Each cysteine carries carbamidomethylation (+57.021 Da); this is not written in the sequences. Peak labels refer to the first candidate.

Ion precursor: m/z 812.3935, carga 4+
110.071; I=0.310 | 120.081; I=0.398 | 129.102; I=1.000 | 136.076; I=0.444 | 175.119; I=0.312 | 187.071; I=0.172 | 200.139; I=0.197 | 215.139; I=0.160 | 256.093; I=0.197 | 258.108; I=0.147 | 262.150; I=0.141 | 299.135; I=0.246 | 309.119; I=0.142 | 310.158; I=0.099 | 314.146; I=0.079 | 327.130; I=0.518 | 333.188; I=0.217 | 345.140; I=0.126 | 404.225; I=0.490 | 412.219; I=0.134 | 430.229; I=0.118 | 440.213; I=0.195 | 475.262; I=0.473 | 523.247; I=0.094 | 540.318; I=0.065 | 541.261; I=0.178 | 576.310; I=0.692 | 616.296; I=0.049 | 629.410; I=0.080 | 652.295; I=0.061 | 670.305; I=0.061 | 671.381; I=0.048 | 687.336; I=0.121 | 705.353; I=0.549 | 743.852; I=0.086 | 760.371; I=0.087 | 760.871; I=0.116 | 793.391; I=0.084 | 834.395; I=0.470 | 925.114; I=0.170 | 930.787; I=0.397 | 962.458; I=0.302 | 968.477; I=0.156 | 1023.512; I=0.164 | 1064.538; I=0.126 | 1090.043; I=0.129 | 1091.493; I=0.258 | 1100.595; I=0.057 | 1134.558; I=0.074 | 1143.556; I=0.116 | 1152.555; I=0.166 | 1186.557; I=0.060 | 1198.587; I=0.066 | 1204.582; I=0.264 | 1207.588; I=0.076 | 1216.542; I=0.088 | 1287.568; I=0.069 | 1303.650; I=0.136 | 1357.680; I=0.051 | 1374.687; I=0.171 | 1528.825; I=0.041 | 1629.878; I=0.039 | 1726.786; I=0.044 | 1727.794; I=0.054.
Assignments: {"175.12": "y1", "262.15": "y2", "333.19": "y3", "404.23": "y4", "475.26": "y5", "576.31": "y6", "705.35": "y7", "834.40": "y8", "962.46": "y9", "1091.49": "y10", "1204.58": "y11", "1303.65": "y12", "1374.69": "y13", "187.07": "b2", "345.14": "b4", "687.34": "y7-H2O", "1207.59": "y23-NH3++", "256.09": "b3-H2O", "327.13": "b4-H2O", "440.21": "b5-H2O", "541.26": "b6-H2O", "670.31": "b7-H2O", "1726.79": "b18-H2O", "1198.59": "b24-NH3++", "200.14": "internal AK", "215.14": "internal LT", "258.11": "internal EQ", "1727.79": "b18-H2O iso1"}
Sequence: EGSALTEGAKEEGGEEVAKAVLEQEETAAASR [very likely]
Molecular formula: C133H220N38O56; Calculated mass: 3245.5535 Da; Precursor mass error: -2.7 ppm; Intensity explained: 55%; Bond coverage: 15 of 31; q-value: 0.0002; Organism: Homo sapiens; Observed mass: 3245.545 Da

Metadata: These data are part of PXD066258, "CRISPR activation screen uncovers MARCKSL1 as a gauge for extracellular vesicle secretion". Biological source: Homo sapiens. Proteins were subjected to digestion with trypsin. Peptides were fragmented with HCD.